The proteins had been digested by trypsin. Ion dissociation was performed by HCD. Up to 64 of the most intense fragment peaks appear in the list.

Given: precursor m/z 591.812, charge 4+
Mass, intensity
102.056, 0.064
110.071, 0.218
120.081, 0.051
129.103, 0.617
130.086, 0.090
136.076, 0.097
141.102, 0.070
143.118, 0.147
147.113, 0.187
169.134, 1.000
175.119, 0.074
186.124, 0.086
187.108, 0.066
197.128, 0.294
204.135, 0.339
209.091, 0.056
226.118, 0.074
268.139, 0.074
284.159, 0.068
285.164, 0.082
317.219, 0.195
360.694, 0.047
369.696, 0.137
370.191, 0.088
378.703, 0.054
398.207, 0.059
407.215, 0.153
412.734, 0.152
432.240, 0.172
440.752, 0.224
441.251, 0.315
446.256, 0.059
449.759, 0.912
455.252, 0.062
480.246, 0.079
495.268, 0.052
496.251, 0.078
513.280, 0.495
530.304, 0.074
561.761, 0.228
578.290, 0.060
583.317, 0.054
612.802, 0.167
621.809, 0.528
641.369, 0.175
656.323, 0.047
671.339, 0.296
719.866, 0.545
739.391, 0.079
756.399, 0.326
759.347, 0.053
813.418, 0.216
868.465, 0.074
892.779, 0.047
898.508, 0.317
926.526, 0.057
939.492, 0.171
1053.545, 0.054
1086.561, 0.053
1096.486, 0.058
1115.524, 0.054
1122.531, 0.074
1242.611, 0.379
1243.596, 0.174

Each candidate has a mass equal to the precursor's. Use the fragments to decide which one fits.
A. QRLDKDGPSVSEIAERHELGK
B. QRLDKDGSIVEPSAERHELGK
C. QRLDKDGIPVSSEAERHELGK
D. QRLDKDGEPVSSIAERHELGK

Choice C (QRLDKDGIPVSSEAERHELGK).

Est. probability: 0.98
Peak annotations: 169.134: int. PV-CO; 129.103: y1-H2O+; 719.866: y13++; 621.809: y11++; 513.280: b4+; 1242.611: y11+; 204.135: y2+; 756.399: b6+; 671.339: y12++; 197.128: int. PV; 110.071: immonium H; 813.418: b7+; 317.219: y3+; 147.113: y1+; 641.369: b5+; 939.492: y8+; 612.802: y11-H2O++; 407.215: b7++; 369.696: b6-H2O++; 130.086: y1-NH3+; 370.191: b6-NH3++; 186.124: y2-H2O+; 285.164: b2+; 480.246: y13+++; 496.251: b4-NH3+; 268.139: b2-NH3+; 868.465: y7+; 284.159: int. PVS; 187.108: y2-NH3+; 102.056: immonium E; 578.290: y10++; 398.207: b7-H2O++; 446.256: y4+; 583.317: y5+; 378.703: b6++; 495.268: b4-H2O+; 656.323: y18+++